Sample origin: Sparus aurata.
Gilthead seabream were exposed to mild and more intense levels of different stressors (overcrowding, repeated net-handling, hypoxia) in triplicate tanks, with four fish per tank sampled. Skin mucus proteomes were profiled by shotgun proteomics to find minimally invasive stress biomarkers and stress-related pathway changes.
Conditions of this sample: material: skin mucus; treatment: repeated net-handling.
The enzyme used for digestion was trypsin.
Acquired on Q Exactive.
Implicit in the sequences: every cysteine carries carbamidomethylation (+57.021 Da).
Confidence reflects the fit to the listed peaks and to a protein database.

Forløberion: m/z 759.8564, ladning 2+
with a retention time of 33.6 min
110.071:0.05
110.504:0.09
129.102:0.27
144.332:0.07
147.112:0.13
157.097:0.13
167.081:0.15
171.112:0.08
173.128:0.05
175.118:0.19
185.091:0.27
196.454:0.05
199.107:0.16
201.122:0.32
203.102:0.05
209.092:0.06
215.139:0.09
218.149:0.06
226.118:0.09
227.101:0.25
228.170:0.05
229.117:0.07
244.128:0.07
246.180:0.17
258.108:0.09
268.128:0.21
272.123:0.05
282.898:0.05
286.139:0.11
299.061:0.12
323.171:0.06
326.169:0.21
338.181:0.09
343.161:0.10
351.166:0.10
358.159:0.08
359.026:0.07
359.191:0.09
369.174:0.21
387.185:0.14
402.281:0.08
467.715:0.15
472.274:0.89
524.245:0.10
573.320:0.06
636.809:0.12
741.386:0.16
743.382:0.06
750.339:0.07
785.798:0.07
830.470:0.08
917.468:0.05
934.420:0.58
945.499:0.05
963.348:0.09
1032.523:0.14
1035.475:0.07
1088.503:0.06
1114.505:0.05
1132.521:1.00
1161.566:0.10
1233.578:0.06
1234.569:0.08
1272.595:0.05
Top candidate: PSTTPTPSPEGEYR
Posterior probability: 99%
Modified residues: none | Formula: C65H99N17O25 | Calculated mass: 1517.6998 Da | Mass error: -1.0 ppm | Cleavages seen: 9 of 13 | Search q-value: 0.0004 | Species: Sparus aurata | Measured neutral mass: 1517.698 Da | Order taken from the database: P1-S2, P7-S8, P9-E10, G11-E12
Interpreted peaks:
110.071:0.05 ?
110.504:0.09 ?
129.102:0.27 ?
144.332:0.07 ?
147.112:0.13 ?
157.097:0.13 a2
167.081:0.15 b2-H2O
171.112:0.08 ?
173.128:0.05 ?
175.118:0.19 y1
185.091:0.27 b2
196.454:0.05 ?
199.107:0.16 ?
201.122:0.32 ?
203.102:0.05 ?
209.092:0.06 ?
215.139:0.09 ?
218.149:0.06 ?
226.118:0.09 ?
227.101:0.25 ?
228.170:0.05 ?
229.117:0.07 ?
244.128:0.07 ?
246.180:0.17 ?
258.108:0.09 ?
268.128:0.21 b3-H2O
272.123:0.05 ?
282.898:0.05 ?
286.139:0.11 b3
299.061:0.12 ?
323.171:0.06 ?
326.169:0.21 ?
338.181:0.09 y2
343.161:0.10 ?
351.166:0.10 ?
358.159:0.08 ?
359.026:0.07 ?
359.191:0.09 a4
369.174:0.21 b4-H2O
387.185:0.14 b4
402.281:0.08 ?
467.715:0.15 y8++
472.274:0.89 ?
524.245:0.10 y4
573.320:0.06 ?
636.809:0.12 ?
741.386:0.16 ?
743.382:0.06 ?
750.339:0.07 y6
785.798:0.07 ?
830.470:0.08 ?
917.468:0.05 ?
934.420:0.58 y8
945.499:0.05 ?
963.348:0.09 ?
1032.523:0.14 ?
1035.475:0.07 y9
1088.503:0.06 ?
1114.505:0.05 y10-H2O
1132.521:1.00 y10
1161.566:0.10 ?
1233.578:0.06 y11
1234.569:0.08 ?
1272.595:0.05 ?